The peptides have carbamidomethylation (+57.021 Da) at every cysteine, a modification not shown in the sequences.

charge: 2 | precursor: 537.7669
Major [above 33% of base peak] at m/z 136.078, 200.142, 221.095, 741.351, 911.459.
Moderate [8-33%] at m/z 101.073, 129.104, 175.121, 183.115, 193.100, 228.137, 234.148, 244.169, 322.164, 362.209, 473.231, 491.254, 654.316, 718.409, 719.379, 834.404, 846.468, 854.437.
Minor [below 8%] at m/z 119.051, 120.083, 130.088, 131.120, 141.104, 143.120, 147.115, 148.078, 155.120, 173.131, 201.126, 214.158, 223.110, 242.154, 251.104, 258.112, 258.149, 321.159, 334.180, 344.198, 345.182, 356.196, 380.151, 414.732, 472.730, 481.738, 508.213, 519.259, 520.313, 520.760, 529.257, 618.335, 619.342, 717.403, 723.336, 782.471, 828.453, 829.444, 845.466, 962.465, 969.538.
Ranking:
1) YGISYEQSK, probability 0.99
Modifications: none; Error: +15.2 ppm; Bonds covered: 8 of 8; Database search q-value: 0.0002; Protein's organism: Carnobacterium maltaromaticum; Observed mass: 1073.519 Da; Order taken from the database: none
Peak assignments:
- immonium Y, 136.078
- y6, 741.351
- y8, 911.459
- b2, 221.095
- y5, 654.316
- y7, 854.437
- y1-H2O, 129.104
- y4, 491.254
- a2, 193.100
- y3, 362.209
- y2, 234.148
- internal IS-H2O, 183.115
- immonium Q, 101.073
- y1, 147.115
- y3-NH3, 345.182
- internal IS, 201.126
- y3-H2O, 344.198
- y6-H2O, 723.336
- internal GIS, 258.149
- internal IS-CO, 173.131
- b3, 334.180
- internal SY, 251.104
- internal SYE, 380.151
- y1-NH3, 130.088
- internal SY-CO, 223.110
- p-NH3 2+, 529.257
- internal EQ, 258.112
- internal SYEQ, 508.213
Apparently also in the isolation window: NIQVQM[+15.9949]VPK (2+), giving b2 228.137, y2 244.169, b3 356.196, y5 618.335, y6 717.403, y7 845.466

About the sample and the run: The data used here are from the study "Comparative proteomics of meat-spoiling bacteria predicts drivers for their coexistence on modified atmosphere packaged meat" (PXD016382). Sample details: material: bacterial cells; medium: meat simulation medium; time: exponential growth phase. Proteolysis: trypsin. Acquisition details: instrument Q Exactive HF-X, fragmentation HCD.